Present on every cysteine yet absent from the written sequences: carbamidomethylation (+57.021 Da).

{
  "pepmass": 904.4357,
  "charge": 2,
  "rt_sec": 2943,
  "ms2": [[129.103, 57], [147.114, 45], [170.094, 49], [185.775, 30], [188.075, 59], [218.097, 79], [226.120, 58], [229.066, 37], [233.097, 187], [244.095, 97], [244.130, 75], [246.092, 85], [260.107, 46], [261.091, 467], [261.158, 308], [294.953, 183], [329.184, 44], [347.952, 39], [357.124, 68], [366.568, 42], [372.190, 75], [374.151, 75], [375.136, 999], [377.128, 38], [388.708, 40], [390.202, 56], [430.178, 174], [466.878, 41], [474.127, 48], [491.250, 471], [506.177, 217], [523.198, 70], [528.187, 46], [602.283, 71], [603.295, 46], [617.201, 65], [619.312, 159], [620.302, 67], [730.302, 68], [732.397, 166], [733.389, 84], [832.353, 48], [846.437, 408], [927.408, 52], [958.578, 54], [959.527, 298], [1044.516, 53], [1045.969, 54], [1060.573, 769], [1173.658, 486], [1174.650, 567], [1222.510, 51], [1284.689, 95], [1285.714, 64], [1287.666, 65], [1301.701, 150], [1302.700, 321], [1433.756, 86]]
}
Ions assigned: 147.114 [y1 +K]; 261.158 [y2 +N]; 390.202 [y3 +E]; 491.250 [y4 +T]; 619.312 [y5 +Q]; 732.397 [y6 +L]; 846.437 [y7 +N]; 959.527 [y8 +L]; 1060.573 [y9 +T]; 1173.658 [y10 +L]; 1302.700 [y11 +Q[Deamidated]]; 1433.756 [y12 +M]; 261.091 [b2 +ME]; 375.136 [b3 +N]; 506.177 [b4 +M]; 129.103 [y1-18]; 244.130 [y2-17]; 372.190 [y3-18]; 602.283 [y5-17]; 1284.689 [y11-18]; 357.124 [b3-18]; 730.302 [b6-18]; 233.097 [a2]; 218.097 [internal NM-28]; 244.095 [internal EN]; 246.092 [internal NM]; 329.184 [internal TLN]
Sequence: MENMQ[Deamidated]LTLNLQTENK
Probability correct: 95%
Formula: C74H126N20O28S2 | Error: +4.2 ppm | Matched intensity: 71% | Bond coverage: 13 of 14 | Protein: NEDD4-like E3 ubiquitin-protein ligase WWP2 (WWP2, O00308) | Location: 114-128 | Stretches of unproven order: M1-E2

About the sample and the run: organism=Homo sapiens. Digest: trypsin. Which fragmentation method? HCD.